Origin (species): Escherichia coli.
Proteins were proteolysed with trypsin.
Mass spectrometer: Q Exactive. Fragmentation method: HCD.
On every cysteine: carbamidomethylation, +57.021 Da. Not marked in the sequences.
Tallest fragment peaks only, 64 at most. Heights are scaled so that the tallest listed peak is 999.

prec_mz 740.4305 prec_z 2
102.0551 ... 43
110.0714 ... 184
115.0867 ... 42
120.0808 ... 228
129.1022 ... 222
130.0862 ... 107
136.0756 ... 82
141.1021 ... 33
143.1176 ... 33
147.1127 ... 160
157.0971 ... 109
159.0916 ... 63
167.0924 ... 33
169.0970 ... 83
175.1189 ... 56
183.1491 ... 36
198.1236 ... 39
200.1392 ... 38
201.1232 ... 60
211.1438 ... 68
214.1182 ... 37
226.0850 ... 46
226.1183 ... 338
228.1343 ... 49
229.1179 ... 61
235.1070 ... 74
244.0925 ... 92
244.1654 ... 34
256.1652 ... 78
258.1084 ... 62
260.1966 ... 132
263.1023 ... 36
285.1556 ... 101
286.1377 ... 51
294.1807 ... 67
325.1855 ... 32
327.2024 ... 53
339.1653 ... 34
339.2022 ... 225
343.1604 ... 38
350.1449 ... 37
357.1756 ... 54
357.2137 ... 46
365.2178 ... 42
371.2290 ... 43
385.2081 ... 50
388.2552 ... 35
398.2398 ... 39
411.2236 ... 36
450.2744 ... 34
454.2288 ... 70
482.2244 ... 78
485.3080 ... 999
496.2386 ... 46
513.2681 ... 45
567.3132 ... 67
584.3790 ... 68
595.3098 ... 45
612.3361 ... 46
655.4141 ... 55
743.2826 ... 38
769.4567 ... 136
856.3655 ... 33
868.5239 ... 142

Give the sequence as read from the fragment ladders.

Neutral mass 1478.846 Da (precursor m/z 740.4305, 2+).

With water plus a proton (19.018) as the starting point, the y ladder from the C-terminus reads:
y1 147.1127: +128.0949 = K
y2 260.1966: +113.0839 = L/I
y3 388.2552: +128.0586 = Q
y4 485.3080: +97.0528 = P
y5 584.3790: +99.0710 = V
y6 655.4141: +71.0351 = A
y7 769.4567: +114.0426 = N
y8 868.5239: +99.0672 = V
Remaining mass between the last y ion and MH+: 611.33 = a gap that this step does not resolve

b ladder (N-terminus first), start = proton (1.007):
b 157.0971: +156.0898 = maybe R, or G + V; order not shown
b 256.1652: +99.0681 = V
b 385.2081: +129.0429 = E
b 612.3361: +227.1280 = maybe A + R, or L/I + N, or Q + V; order not shown

Together the steps give {156.0898}VE{227.1280}VNAVPQLK, with each open stretch written as its mass. Each L may be isoleucine.

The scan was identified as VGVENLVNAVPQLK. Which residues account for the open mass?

The gap of 156.0898 is VG, calculated 156.090.
The gap of 227.1280 is NL, calculated 227.127.
The peptide's calculated mass is 1478.846 Da.

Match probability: 99%
Fragment annotation: 147.11 -> y(1), 260.20 -> y(2), 388.26 -> y(3), 485.31 -> y(4), 584.38 -> y(5), 655.41 -> y(6), 769.46 -> y(7), 868.52 -> y(8), 157.10 -> b(2), 256.17 -> b(3), 385.21 -> b(4), 612.34 -> b(6), 130.09 -> y(1)-17, 371.23 -> y(3)-17, 482.22 -> b(5)-17, 595.31 -> b(6)-17, 129.10 -> a(2), 357.21 -> a(4), 198.12 -> int(PQ-28), 200.14 -> int(NL-28), 201.12 -> int(VE-28), 214.12 -> int(VN), 226.12 -> int(PQ), 228.13 -> int(NL), 229.12 -> int(VE), 244.09 -> int(EN), 285.16 -> int(VNA), 286.14 -> int(GVE), 325.19 -> int(VPQ), 327.20 -> int(NLV), 339.17 -> int(ENL-18), 339.20 -> int(PQL), 343.16 -> int(VEN), 357.18 -> int(ENL), 398.24 -> int(LVNA), 102.06 -> immonium E